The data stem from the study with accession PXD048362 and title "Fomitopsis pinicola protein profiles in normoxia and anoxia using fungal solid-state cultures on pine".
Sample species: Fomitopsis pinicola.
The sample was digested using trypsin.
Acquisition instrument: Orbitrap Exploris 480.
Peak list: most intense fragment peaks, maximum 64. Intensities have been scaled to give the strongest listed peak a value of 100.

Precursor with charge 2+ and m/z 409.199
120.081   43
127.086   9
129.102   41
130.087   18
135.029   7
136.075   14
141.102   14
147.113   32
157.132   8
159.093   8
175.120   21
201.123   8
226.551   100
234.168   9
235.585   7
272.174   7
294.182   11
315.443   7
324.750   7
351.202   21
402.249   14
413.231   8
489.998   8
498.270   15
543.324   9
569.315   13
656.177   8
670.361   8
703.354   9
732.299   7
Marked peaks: 147.113 y1 +K | 294.182 y2 +F | 351.202 y3 +G | 498.270 y4 +F | 569.315 y5 +A | 670.361 y6 +T | 129.102 y1-18 | 130.087 y1-17 | 120.081 immonium F
Shortlist: {"M(+15.99)TAFGFK": "99%"}
Modified residues: oxidation on M1; Monoisotopic mass: 816.3840 Da; Share of listed intensity explained: 41%; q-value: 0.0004; Neutral mass: 816.383 Da